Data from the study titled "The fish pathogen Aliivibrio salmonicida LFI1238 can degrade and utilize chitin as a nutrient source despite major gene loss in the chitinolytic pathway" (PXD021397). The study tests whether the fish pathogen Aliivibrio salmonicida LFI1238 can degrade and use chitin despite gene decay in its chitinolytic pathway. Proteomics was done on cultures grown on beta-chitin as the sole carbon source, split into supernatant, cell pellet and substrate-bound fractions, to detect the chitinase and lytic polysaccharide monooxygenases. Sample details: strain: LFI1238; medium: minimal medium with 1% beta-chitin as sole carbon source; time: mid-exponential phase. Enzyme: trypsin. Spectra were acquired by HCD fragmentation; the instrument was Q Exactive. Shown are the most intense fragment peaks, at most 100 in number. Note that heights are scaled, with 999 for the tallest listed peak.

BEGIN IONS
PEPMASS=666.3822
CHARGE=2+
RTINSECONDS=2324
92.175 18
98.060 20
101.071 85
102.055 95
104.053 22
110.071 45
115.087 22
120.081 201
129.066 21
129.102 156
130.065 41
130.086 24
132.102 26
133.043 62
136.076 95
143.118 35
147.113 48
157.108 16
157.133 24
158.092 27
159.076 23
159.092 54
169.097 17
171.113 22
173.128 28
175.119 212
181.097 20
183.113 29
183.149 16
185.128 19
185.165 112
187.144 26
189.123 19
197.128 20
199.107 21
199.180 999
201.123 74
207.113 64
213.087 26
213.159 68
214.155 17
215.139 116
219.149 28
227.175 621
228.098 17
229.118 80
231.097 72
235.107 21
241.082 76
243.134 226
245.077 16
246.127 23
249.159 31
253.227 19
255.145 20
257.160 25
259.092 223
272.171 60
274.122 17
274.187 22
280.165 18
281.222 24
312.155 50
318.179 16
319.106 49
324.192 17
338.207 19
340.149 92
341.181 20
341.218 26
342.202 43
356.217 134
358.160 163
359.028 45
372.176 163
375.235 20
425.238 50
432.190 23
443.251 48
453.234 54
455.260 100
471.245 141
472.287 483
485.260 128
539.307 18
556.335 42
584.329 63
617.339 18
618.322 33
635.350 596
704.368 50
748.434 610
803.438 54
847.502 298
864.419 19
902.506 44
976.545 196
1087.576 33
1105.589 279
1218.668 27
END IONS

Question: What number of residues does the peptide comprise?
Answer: Residues: 11.

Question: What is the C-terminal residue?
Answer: Residue: arginine (R).

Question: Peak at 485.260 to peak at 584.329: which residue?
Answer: Delta = 99.069; match: valine (V) (residue mass 99.068).

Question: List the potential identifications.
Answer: ILEEVIYPTVR
Estimated probability: 99%

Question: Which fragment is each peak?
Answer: y1+ at 175.119, y2+ at 274.187, y3+ at 375.235, y4+ at 472.287, y5+ at 635.350, y5++ at 318.179, y6+ at 748.434, y7+ at 847.502, y8+ at 976.545, y9+ at 1105.589, y10+ at 1218.668, b2+ at 227.175, b3+ at 356.217, b4+ at 485.260, b5+ at 584.329, y1-H2O+ at 157.108, y1-NH3+ at 158.092, y2-NH3+ at 257.160, y4-NH3+ at 455.260, y5-H2O+ at 617.339, y5-NH3+ at 618.322, y9-H2O+ at 1087.576, b3-H2O+ at 338.207, a2+ at 199.180, a5+ at 556.335, int. PT-CO at 171.113, int. TV-CO at 173.128, int. PT-H2O at 181.097, int. TV-H2O at 183.113, int. VI-CO at 185.165, int. PT at 199.107, int. TV at 201.123, int. VI at 213.159, int. LE-CO at 215.139, int. EV at 229.118, int. EE-CO at 231.097, int. EE-H2O at 241.082, int. LE at 243.134, int. EE at 259.092, int. EVI-H2O at 324.192, int. EEV-H2O at 340.149, int. EVI at 342.202, int. EEV at 358.160, int. LEE at 372.176, int. LEEV at 471.245, imm(E) at 102.055, imm(Y) at 136.076
Likely interfering peptide: SAC[Carbamidomethyl]IVVGVFEPR (2+, m/z 667.35): b2+ at 159.076, y2+ at 272.171, b3+ at 319.106, b4+ at 432.190, y6+ at 704.368, y7+ at 803.438, y8+ at 902.506